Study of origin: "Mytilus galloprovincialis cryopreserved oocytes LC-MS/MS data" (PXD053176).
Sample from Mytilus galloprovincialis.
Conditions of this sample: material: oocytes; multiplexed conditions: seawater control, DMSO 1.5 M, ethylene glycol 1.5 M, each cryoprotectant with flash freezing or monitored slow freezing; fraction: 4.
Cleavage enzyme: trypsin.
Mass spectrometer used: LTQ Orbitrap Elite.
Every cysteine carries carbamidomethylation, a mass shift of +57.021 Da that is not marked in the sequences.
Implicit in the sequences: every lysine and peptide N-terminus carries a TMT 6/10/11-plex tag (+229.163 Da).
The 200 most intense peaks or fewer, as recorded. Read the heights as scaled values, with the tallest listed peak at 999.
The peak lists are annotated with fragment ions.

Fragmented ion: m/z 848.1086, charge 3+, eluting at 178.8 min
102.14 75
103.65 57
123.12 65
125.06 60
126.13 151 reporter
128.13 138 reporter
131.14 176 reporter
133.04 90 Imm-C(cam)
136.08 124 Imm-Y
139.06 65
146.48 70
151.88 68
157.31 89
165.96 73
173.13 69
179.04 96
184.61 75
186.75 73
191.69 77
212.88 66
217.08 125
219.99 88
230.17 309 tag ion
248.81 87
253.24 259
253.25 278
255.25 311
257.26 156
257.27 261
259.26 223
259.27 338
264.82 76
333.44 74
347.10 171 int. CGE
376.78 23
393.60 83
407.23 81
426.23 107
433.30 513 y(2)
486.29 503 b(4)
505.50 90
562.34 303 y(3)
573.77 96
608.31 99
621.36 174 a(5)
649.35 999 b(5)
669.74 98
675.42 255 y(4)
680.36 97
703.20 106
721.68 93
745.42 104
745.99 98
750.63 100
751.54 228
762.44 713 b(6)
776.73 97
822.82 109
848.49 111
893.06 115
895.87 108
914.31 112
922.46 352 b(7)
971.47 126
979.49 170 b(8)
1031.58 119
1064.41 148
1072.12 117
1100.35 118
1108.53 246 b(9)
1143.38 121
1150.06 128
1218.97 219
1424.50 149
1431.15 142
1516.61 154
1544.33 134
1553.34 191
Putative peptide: GAGAYICGEETSLIESLEGK
Match confidence: very likely, 90%
Lower-ranked matches: n/a
Molecular formula: C104[13C]8H182N24[15N]2O38S
Precursor mass error: +0.1 ppm
Bonds covered: 9 of 19
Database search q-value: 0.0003
Protein's organism: Mytilus galloprovincialis
Precursor neutral mass: 2541.304 Da